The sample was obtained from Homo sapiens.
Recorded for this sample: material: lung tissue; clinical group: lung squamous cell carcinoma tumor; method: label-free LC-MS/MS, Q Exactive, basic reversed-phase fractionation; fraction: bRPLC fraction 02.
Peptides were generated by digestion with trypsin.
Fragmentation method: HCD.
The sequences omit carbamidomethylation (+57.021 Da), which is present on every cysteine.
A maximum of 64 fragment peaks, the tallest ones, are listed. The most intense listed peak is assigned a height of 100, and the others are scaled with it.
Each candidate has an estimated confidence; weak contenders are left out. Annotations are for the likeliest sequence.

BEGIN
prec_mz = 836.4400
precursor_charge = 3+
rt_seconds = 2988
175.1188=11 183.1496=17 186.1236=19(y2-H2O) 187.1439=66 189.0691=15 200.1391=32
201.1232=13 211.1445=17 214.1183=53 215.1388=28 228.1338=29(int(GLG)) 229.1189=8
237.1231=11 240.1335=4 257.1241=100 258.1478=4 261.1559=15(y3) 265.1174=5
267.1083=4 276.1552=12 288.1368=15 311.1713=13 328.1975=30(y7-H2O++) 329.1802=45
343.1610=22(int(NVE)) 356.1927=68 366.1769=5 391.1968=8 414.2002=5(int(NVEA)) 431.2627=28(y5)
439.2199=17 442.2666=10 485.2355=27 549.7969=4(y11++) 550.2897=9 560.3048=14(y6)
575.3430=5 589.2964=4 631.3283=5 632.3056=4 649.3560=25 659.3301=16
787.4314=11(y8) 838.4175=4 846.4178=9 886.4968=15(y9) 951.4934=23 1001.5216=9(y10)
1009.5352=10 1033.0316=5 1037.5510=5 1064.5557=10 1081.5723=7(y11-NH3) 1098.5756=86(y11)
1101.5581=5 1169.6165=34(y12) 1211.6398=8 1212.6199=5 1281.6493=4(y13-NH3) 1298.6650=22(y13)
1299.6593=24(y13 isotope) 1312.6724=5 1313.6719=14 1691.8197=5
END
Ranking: {"[+42.0106]-GDISISGPKVNVEAPDVNLEGLGGK": 0.90}
Chemical formula: C108H179N29O39
Theoretical neutral mass: 2506.2915 Da
Source protein: Neuroblast differentiation-associated protein AHNAK (AHNAK, Q09666)
Residues: 655-679
Species: Homo sapiens
Residues the ladder does not order: G1-V12, N18-L19, G21-L22, G23-K25